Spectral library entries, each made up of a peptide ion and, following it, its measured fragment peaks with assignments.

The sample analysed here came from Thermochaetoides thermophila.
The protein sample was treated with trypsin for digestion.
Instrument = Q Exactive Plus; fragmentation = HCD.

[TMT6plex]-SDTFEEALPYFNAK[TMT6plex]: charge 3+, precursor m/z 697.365
Masse 102.0547 Int. 12 imm. E / Masse 120.0805 Int. 19 imm. F /
Masse 173.4683 Int. 20 / Masse 230.1695 Int. 26 intact tag /
Masse 233.1277 Int. 29 internal PY-28 / Masse 248.1801 Int. 14 /
Masse 259.0917 Int. 10 internal EE / Masse 261.1225 Int. 25 internal PY /
Masse 326.1699 Int. 20 / Masse 371.2435 Int. 24 /
Masse 376.2744 Int. 51 y1 / Masse 406.7619 Int. 36 /
Masse 447.3116 Int. 26 y2 / Masse 463.3053 Int. 36 /
Masse 469.7177 Int. 9 / Masse 484.7727 Int. 17 y6^2 /
Masse 533.2743 Int. 17 b3 / Masse 561.3553 Int. 39 y3 /
Masse 569.3438 Int. 18 / Masse 577.3492 Int. 26 /
Masse 628.3963 Int. 18 / Masse 664.3821 Int. 30 /
Masse 680.3438 Int. 41 b4 / Masse 708.4230 Int. 53 y4 /
Masse 734.3865 Int. 10 / Masse 741.4807 Int. 25 /
Masse 751.4128 Int. 58 / Masse 805.4318 Int. 11 /
Masse 809.3862 Int. 48 b5 / Masse 812.5180 Int. 78 /
Masse 822.4487 Int. 52 / Masse 827.4457 Int. 10 /
Masse 871.4861 Int. 25 y5 / Masse 925.6024 Int. 22 /
Masse 938.4285 Int. 70 b6 / Masse 968.5382 Int. 99 y6 /
Masse 1009.4653 Int. 100 b7 / Masse 1054.6442 Int. 16 /
Masse 1122.5491 Int. 34 b8 / Masse 1137.6801 Int. 17
Probability: 0.99

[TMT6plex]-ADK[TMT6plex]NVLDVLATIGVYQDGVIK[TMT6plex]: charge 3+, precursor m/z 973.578
Masse 110.0708 Int. 14 / Masse 120.0803 Int. 20 /
Masse 136.0752 Int. 34 imm. Y / Masse 159.0910 Int. 20 /
Masse 173.4601 Int. 16 / Masse 173.4696 Int. 100 /
Masse 229.1175 Int. 14 internal LD / Masse 230.1697 Int. 46 intact tag /
Masse 248.1803 Int. 39 / Masse 376.2740 Int. 99 y1 /
Masse 446.2795 Int. 14 / Masse 469.2406 Int. 19 /
Masse 473.3275 Int. 22 / Masse 489.3581 Int. 41 y2 /
Masse 531.3323 Int. 21 / Masse 607.8588 Int. 98 b7^2 /
Masse 645.4471 Int. 48 y4 / Masse 657.3950 Int. 75 b8^2 /
Masse 713.9354 Int. 76 b9^2 / Masse 749.4536 Int. 92 b10^2 /
Masse 760.4737 Int. 17 y5 / Masse 790.9716 Int. 84 b11-18^2 /
Masse 793.4598 Int. 22 / Masse 799.9770 Int. 28 b11^2 /
Masse 847.5146 Int. 22 b12-18^2 / Masse 865.4600 Int. 33 /
Masse 876.5259 Int. 15 / Masse 885.0308 Int. 55 b13^2 /
Masse 888.5368 Int. 20 y6 / Masse 914.9934 Int. 18 /
Masse 915.4915 Int. 25 / Masse 923.5008 Int. 14 /
Masse 940.4991 Int. 18 / Masse 1042.4805 Int. 17 /
Masse 1050.5728 Int. 18 / Masse 1051.5963 Int. 55 y7 /
Masse 1110.1404 Int. 17 / Masse 1110.6368 Int. 28 /
Masse 1207.6931 Int. 37 y9 / Masse 1421.8193 Int. 19 y11
Probability: 0.99

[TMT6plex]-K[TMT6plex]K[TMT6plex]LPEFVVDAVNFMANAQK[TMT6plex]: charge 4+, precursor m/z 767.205
Masse 104.0526 Int. 8 imm. M / Masse 120.0805 Int. 43 imm. F /
Masse 156.0764 Int. 22 / Masse 173.4705 Int. 18 /
Masse 230.1696 Int. 22 intact tag / Masse 248.1801 Int. 18 /
Masse 376.2746 Int. 49 y1 / Masse 473.3282 Int. 9 /
Masse 487.3052 Int. 9 y2-17 / Masse 504.3333 Int. 52 y2 /
Masse 543.6929 Int. 11 b8^3 / Masse 575.3700 Int. 33 y3 /
Masse 581.7017 Int. 11 / Masse 582.0365 Int. 54 b9^3 /
Masse 605.3820 Int. 9 / Masse 605.7155 Int. 59 b10^3 /
Masse 638.7385 Int. 20 b11^3 / Masse 672.3871 Int. 13 y4-17 /
Masse 676.7529 Int. 45 b12^3 / Masse 689.4130 Int. 46 y4 /
Masse 710.7689 Int. 8 / Masse 715.9714 Int. 10 b6^2 /
Masse 725.7756 Int. 25 b13^3 / Masse 743.4246 Int. 19 y5-17 /
Masse 760.4506 Int. 49 y5 / Masse 765.5043 Int. 26 b7^2 /
Masse 815.0385 Int. 23 b8^2 / Masse 832.4771 Int. 11 /
Masse 872.0524 Int. 11 / Masse 872.5509 Int. 78 b9^2 /
Masse 874.4639 Int. 11 y6-17 / Masse 891.4918 Int. 18 y6 /
Masse 907.5707 Int. 14 / Masse 908.0702 Int. 100 b10^2 /
Masse 945.5605 Int. 13 / Masse 957.6040 Int. 52 b11^2 /
Masse 1014.1230 Int. 12 / Masse 1014.6257 Int. 99 b12^2 /
Masse 1027.0344 Int. 11 / Masse 1088.1592 Int. 21 b13^2
Probability: 0.99

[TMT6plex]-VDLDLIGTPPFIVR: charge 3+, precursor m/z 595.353
Masse 104.0527 Int. 5 / Masse 120.0805 Int. 5 imm. F /
Masse 173.4655 Int. 5 / Masse 175.1186 Int. 5 y1 /
Masse 210.1234 Int. 4 / Masse 217.1330 Int. 4 internal PF-28 /
Masse 245.1277 Int. 6 internal PF / Masse 316.1649 Int. 9 /
Masse 316.1984 Int. 5 y5^2 / Masse 364.7254 Int. 18 y6^2 /
Masse 376.2749 Int. 15 / Masse 415.2322 Int. 5 /
Masse 444.2645 Int. 9 b2 / Masse 475.3432 Int. 8 /
Masse 534.3391 Int. 4 y4 / Masse 543.3706 Int. 5 /
Masse 557.3487 Int. 7 b3 / Masse 559.6560 Int. 6 /
Masse 590.3700 Int. 12 / Masse 614.4078 Int. 15 /
Masse 631.3918 Int. 31 y5 / Masse 656.4168 Int. 6 /
Masse 671.3728 Int. 5 / Masse 672.3757 Int. 100 b4 /
Masse 685.4436 Int. 26 / Masse 711.4178 Int. 7 y6-17 /
Masse 728.4445 Int. 48 y6 / Masse 757.4648 Int. 6 a5 /
Masse 785.4598 Int. 81 b5 / Masse 803.4853 Int. 4 /
Masse 816.4838 Int. 11 / Masse 829.4926 Int. 7 y7 /
Masse 842.4875 Int. 4 / Masse 868.5032 Int. 19 y8-18 /
Masse 886.5133 Int. 48 y8 / Masse 898.5435 Int. 11 b6 /
Masse 955.5657 Int. 10 b7 / Masse 981.5895 Int. 4 y9-18 /
Masse 991.5618 Int. 4 / Masse 999.6016 Int. 4 y9
Probability: 0.99